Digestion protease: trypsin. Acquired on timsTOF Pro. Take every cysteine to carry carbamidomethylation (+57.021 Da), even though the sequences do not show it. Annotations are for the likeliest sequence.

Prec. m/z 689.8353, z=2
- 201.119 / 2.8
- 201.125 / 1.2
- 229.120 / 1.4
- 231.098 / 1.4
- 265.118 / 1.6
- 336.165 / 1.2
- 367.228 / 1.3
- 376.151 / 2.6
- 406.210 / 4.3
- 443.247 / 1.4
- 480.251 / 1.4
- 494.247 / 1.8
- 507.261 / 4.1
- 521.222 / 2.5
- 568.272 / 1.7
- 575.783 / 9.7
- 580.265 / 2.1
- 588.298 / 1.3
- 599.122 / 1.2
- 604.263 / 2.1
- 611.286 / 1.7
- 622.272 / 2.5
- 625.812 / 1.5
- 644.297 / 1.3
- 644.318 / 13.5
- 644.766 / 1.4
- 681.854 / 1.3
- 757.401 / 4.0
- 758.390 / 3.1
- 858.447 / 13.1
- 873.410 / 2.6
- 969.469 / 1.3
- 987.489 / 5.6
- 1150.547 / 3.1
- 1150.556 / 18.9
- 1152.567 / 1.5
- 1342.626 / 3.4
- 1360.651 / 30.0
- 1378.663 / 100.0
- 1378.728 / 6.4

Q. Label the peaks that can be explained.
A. 406.210 is y(4)+ | 507.261 is y(5)+ | 644.318 is y(6)+ | 757.401 is y(7)+ | 858.447 is y(8)+ | 987.489 is y(9)+ | 494.247 is y(9)++ | 1150.556 is y(10)+ | 575.783 is y(10)++ | 229.120 is b(2)+ | 521.222 is b(4)+ | 622.272 is b(5)+ | 969.469 is y(9)-H2O+ | 604.263 is b(5)-H2O+ | 201.125 is a(2)+ | 1378.663 is precursor+

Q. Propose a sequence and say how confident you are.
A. EVYETLHTAGMK (0.99)